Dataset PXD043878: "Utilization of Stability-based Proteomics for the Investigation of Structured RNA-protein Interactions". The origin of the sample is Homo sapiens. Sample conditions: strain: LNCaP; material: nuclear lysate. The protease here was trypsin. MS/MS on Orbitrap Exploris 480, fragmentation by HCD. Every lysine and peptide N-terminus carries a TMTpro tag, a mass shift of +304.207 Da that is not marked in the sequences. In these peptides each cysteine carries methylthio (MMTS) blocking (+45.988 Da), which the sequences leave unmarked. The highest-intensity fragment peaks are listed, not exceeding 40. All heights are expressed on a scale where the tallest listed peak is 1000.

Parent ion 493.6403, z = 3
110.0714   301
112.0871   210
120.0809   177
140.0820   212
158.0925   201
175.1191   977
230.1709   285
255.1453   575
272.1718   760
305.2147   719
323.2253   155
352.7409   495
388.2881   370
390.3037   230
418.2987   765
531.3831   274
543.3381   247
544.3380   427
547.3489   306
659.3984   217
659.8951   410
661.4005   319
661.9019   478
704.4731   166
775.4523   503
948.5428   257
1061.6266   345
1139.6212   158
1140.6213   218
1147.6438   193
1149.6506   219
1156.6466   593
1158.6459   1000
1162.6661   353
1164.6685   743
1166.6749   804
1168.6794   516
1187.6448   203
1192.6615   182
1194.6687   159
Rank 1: LIEDKPR, probability 99%
Elemental formula: C54[13C]14H117N13[15N]4O18; Theoretical neutral mass: 1477.9114 Da; Mass error: -8.3 ppm; Intensity explained: 41%; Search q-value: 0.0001; Protein match: Serine/arginine-rich splicing factor 6 (SRSF6, Q13247); Location: 178-184; Precursor neutral mass: 1477.899 Da; Order taken from the database: E3-D4
Assignments: 112.0871 = R-NH3 immonium | 158.0925 = y1-NH3 | 175.1191 = y1 | 255.1453 = y2-NH3 | 272.1718 = y2 | 305.2147 = tag ion | 352.7409 = y3 2+ | 390.3037 = a1 | 418.2987 = b1 | 531.3831 = b2 | 704.4731 = y3 | 775.4523 = b4 | 948.5428 = y5 | 1061.6266 = y6